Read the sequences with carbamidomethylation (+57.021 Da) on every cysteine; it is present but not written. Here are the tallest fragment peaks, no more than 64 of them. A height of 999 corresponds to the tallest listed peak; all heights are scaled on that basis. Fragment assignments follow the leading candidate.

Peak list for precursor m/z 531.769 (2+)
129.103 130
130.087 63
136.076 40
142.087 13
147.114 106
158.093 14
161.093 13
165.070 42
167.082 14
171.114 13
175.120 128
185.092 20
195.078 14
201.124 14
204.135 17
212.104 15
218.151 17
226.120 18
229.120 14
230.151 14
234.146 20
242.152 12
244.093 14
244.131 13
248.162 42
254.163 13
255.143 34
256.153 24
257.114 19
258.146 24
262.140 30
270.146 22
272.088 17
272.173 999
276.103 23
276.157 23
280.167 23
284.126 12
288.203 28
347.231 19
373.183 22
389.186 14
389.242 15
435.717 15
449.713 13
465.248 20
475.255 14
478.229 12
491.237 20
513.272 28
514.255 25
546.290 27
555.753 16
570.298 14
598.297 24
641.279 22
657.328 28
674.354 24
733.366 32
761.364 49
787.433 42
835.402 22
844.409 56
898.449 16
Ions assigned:
* 147.114 = y1 +K
* 218.151 = y2 +A
* 475.255 = y4 +EQ
* 546.290 = y5 +A
* 674.354 = y6 +Q
* 787.433 = y7 +L
* 276.103 = b2 +M[Oxidation]Q
* 389.186 = b3 +L
* 129.103 = y1-18
* 130.087 = y1-17
* 201.124 = y2-17
* 657.328 = y6-17
* 212.104 = b2-64
Assignment: M[Oxidation]QLQAEQAK 90%
Chemical formula: C43H75N13O16S
Share of listed intensity explained: 19%
Bonds covered: 6 of 8
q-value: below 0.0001
Neutral mass: 1061.523 Da
Stretches of unproven order: M1-Q2, E6-Q7

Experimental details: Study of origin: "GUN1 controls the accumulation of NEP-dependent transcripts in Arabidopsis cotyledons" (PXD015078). Sample species: Arabidopsis thaliana. Experimental condition: strain: Col-0; genotype: wild type; material: seedlings (cotyledons); treatment: lincomycin; time: 6 days after sowing; extract: soluble protein fraction. The protease here was trypsin. MS used: Q Exactive.